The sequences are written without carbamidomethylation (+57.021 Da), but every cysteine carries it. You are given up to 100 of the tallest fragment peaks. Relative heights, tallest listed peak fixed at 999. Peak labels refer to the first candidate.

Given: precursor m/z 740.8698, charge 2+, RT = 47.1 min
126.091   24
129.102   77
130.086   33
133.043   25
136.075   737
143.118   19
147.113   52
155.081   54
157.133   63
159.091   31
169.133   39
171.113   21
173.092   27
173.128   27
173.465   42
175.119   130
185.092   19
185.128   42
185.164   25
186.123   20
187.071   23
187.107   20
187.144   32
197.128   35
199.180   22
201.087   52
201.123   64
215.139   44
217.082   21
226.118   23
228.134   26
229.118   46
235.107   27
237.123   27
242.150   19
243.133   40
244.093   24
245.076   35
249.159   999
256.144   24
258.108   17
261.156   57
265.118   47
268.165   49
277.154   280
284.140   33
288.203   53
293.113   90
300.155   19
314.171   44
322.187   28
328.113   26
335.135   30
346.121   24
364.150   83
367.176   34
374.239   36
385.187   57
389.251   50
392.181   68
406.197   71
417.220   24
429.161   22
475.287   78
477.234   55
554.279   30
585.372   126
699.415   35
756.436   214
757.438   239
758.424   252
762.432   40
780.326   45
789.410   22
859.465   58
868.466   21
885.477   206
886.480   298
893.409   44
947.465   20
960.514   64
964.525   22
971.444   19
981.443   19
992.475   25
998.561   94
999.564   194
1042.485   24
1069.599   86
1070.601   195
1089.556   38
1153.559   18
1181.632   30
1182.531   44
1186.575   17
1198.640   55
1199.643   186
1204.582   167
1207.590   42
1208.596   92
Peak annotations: [(147.113, "y1"), (261.156, "y2"), (374.239, "y3"), (475.287, "y4"), (758.424, "y6"), (859.465, "y7"), (960.514, "y8"), (1089.556, "y9"), (1204.582, "y10"), (277.154, "b2"), (392.181, "b3"), (129.102, "y1-H2O"), (130.086, "y1-NH3"), (1186.575, "y10-H2O"), (249.159, "a2"), (300.155, "int. TTP"), (328.113, "int. DET-H2O"), (346.121, "int. DET"), (367.176, "int. TPW-H2O"), (385.187, "int. TPW"), (136.075, "Y immonium"), (159.091, "W immonium")]
Best candidate: YIDETTPWTLNK
Probability correct: 0.99
PTMs: none
Theoretical neutral mass: 1479.7246 Da
Mass error: +0.3 ppm
Bonds covered: 9 of 11
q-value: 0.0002
Stretches of unproven order: Y1-I2, P7-W8

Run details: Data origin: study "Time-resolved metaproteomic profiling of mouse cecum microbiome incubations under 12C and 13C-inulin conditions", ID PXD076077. Enzyme used for proteolysis: trypsin. Mass spectrometer Orbitrap Fusion, fragmentation HCD.